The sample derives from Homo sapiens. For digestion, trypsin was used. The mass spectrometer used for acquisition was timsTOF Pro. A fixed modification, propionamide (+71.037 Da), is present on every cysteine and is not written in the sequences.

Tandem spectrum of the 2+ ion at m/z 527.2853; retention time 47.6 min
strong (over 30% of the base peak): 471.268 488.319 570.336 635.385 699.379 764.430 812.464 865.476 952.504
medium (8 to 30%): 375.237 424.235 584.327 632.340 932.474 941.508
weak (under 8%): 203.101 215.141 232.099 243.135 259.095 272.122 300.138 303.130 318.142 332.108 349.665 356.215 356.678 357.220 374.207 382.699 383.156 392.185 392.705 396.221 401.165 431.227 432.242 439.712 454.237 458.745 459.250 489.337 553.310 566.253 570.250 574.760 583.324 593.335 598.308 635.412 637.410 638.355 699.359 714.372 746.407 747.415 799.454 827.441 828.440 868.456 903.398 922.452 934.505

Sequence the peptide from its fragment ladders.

Precursor record: m/z 527.2853 | charge 2+ | neutral mass 1052.556 Da.

y series, read from the C-terminus, beginning at water plus a proton (19.018):
y 375.237: +356.219 = a stretch of undetermined residues
y 488.319: +113.082 = L/I
y 635.385: +147.066 = F
y 764.430: +129.045 = E
y 865.476: +101.046 = T
y 952.504: +87.028 = S
From the final y ion to the whole peptide (MH+): 101.06 = T

So far the sequence reads TSTEFL(356.219 Da), with masses in place of the unread parts. L = Leu or Ile.

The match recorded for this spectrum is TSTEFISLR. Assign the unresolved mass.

SLR accounts for the 356.219 gap (calc. 356.217).
The peptide's calculated mass is 1052.550 Da.

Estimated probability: 0.99
Assigned peaks: 635.385 (y5) | 865.476 (y7) | 764.430 (y6) | 488.319 (y4) | 952.504 (y8) | 375.237 (y3) | 424.235 (y7-18^2+) | 272.122 (b3-18) | 357.220 (y3-18) | 747.415 (y6-17) | 566.253 (b5) | 401.165 (b4-18) | 934.505 (y8-18) | 746.407 (y6-18) | 374.207 (y6-17^2+)